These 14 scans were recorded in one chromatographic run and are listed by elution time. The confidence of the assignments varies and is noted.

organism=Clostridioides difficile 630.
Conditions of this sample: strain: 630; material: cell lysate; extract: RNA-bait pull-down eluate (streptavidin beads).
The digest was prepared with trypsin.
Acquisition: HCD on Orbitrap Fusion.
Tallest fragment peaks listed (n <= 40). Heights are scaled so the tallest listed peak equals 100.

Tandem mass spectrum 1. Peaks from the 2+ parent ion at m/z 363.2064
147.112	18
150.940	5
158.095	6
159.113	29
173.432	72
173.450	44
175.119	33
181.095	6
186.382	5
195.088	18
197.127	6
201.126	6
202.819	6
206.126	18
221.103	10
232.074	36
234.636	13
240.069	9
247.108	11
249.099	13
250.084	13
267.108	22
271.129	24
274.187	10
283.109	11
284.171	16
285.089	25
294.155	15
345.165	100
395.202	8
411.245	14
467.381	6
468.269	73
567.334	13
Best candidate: ASVGHVR (good, 90%)
Interpreted peaks:
- 158.095: y1-NH3
- 175.119: y1
- 234.636: y4++
- 274.187: y2
- 284.171: y5++
- 294.155: internal VGH
- 411.245: y3
- 468.269: y4
- 567.334: y5

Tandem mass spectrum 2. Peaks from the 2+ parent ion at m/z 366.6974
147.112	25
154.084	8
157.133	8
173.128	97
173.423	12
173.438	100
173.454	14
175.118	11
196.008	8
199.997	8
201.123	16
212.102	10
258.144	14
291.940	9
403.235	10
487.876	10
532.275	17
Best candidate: SIEGAQK (fair, 75%)
Interpreted peaks:
- 147.112: y1
- 173.128: a2
- 201.123: b2
- 258.144: y2-NH3
- 403.235: y4
- 532.275: y5

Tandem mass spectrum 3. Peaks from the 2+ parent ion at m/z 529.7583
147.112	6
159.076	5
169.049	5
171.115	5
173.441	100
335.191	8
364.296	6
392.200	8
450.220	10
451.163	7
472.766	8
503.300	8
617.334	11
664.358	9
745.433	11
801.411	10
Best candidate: EQHTIDTSK (good, 90%)
Interpreted peaks:
- 147.112: y1
- 335.191: y3
- 392.200: y7-H2O++
- 450.220: y4
- 664.358: y6
- 801.411: y7

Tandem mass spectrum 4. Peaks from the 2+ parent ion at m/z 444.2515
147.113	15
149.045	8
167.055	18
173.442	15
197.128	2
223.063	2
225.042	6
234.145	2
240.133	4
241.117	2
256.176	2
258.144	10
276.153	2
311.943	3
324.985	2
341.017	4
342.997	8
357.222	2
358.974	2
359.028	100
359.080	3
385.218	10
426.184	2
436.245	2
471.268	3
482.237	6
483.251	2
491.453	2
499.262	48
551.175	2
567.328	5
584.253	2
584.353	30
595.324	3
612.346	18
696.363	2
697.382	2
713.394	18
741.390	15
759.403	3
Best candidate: RVENLEK (fair, 75%)
Interpreted peaks:
- 147.113: y1
- 256.176: b2
- 258.144: y2-H2O
- 276.153: y2
- 357.222: a3
- 385.218: b3
- 471.268: a4
- 482.237: b4-NH3
- 499.262: b4
- 584.353: a5
- 595.324: b5-NH3
- 612.346: b5
- 713.394: a6
- 741.390: b6

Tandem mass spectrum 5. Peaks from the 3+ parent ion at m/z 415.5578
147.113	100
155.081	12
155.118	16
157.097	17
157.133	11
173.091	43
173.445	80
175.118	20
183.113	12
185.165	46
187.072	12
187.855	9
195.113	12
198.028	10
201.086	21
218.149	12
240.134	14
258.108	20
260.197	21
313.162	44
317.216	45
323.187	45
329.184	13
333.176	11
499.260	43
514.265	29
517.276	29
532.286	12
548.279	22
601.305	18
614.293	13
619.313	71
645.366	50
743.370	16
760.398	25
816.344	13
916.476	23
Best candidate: KAEGVDLRNDK (good, 85%)
Interpreted peaks:
- 147.113: y1
- 183.113: b2-NH3
- 258.108: internal AEG
- 323.187: y5++
- 329.184: b3
- 499.260: internal DLRN
- 514.265: y4-H2O
- 532.286: y4
- 645.366: y5
- 743.370: y6-NH3
- 760.398: y6
- 916.476: y8

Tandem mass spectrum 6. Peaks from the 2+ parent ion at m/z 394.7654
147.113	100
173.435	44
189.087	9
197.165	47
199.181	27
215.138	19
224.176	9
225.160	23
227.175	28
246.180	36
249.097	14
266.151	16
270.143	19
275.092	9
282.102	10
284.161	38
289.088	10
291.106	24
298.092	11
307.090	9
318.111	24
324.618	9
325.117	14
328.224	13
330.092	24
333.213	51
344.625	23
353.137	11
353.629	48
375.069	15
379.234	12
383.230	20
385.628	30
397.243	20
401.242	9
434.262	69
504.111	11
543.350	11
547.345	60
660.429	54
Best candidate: KLITSVK (firm, 98%)
Interpreted peaks:
- 147.113: y1
- 189.087: internal TS
- 199.181: internal LI-CO
- 215.138: internal IT
- 224.176: b2-H2O
- 225.160: b2-NH3
- 227.175: internal LI
- 246.180: y2
- 328.224: internal LIT
- 333.213: y3
- 401.242: internal ITSV
- 434.262: y4
- 543.350: b5
- 547.345: y5
- 660.429: y6

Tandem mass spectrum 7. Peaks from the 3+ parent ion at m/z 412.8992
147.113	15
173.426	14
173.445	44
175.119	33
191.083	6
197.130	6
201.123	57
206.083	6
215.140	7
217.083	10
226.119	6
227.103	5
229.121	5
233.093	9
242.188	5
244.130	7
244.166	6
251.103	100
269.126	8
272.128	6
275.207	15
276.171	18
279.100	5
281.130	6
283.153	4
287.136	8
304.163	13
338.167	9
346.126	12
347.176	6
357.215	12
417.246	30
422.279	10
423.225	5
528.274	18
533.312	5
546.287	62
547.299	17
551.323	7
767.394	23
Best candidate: LKDISEEFKK (good, 90%)
Interpreted peaks:
- 147.113: y1
- 242.188: b2
- 275.207: y2
- 357.215: b3
- 422.279: y3
- 533.312: y4-H2O
- 551.323: y4
- 767.394: y6

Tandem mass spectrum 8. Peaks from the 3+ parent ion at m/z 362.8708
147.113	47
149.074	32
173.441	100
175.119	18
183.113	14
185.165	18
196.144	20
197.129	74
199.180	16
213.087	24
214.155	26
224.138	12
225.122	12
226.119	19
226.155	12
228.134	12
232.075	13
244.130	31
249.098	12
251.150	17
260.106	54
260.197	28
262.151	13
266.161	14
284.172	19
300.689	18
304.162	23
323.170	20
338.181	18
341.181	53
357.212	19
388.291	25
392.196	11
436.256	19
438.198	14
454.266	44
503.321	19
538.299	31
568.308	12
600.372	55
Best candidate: MQINPDKIK (good, 95%)
Interpreted peaks:
- 147.113: y1
- 260.106: b2
- 260.197: y2
- 300.689: y5++
- 341.181: internal PDK
- 357.212: internal DKI
- 388.291: y3
- 454.266: internal PDKI
- 503.321: y4
- 600.372: y5

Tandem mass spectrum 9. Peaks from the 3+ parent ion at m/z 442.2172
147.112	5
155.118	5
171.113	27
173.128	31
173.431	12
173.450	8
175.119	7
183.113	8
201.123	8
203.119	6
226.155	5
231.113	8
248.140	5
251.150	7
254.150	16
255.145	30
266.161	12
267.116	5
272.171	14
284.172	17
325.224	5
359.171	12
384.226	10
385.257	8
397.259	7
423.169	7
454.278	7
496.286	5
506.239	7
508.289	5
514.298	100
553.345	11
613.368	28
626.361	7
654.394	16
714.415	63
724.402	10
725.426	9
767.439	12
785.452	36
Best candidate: M[Oxidation]FQFETQIHK (good, 85%)
Interpreted peaks:
- 147.112: y1
- 231.113: b2-CH4SO
- 266.161: y2-H2O
- 267.116: a2
- 284.172: y2
- 359.171: b3-CH4SO
- 397.259: y3
- 423.169: b3
- 506.239: b4-CH4SO
- 508.289: y4-NH3
- 626.361: y5

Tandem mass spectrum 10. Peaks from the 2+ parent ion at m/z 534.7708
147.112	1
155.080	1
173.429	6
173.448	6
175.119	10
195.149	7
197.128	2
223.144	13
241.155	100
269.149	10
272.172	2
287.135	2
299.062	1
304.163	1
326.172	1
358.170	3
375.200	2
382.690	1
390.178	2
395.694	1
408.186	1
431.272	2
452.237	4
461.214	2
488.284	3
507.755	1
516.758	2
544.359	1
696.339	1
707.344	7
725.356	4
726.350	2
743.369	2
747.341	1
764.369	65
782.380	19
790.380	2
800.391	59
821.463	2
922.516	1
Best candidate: no reliable match

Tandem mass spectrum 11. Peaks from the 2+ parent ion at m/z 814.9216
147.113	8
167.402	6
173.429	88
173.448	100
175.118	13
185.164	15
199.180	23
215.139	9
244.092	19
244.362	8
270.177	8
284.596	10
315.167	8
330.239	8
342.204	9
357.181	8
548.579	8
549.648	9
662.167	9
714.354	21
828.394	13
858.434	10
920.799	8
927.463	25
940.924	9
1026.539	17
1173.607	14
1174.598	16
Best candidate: unknown

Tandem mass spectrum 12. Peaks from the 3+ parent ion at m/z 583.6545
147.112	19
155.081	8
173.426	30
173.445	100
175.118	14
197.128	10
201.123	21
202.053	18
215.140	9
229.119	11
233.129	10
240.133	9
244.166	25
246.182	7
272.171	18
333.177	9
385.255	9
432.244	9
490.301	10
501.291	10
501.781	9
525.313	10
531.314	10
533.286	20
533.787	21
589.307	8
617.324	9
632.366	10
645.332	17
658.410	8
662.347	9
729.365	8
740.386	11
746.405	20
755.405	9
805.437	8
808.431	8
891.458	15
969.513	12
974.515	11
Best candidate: QKYELIDINTGEVVK (good, 95%)
Interpreted peaks:
- 147.112: y1
- 240.133: b2-NH3
- 246.182: y2
- 531.314: y5
- 632.366: y6
- 645.332: b5-NH3
- 662.347: b5
- 729.365: y7-NH3
- 746.405: y7
- 974.515: y9

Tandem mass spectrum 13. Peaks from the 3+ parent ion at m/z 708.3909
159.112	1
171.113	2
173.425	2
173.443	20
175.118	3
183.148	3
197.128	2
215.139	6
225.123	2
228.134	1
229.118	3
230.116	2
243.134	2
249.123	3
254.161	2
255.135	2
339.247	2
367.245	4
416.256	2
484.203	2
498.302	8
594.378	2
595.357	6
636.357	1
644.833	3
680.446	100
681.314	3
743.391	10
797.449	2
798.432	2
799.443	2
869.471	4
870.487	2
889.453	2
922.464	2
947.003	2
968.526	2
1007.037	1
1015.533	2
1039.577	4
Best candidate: KVLQEAEAVAVEIPQEEIK (fair, 80%)
Interpreted peaks:
- 743.391: y6
- 798.432: b7
- 869.471: b8
- 1039.577: b10

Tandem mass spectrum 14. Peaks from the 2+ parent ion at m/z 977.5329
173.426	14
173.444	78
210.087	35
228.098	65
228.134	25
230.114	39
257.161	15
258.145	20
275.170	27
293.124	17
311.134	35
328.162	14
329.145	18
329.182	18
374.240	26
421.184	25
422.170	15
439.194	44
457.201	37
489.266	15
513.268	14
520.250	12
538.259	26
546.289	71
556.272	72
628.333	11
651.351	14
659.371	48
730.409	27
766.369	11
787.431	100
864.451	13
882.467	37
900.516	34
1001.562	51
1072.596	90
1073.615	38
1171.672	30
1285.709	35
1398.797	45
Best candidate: unknown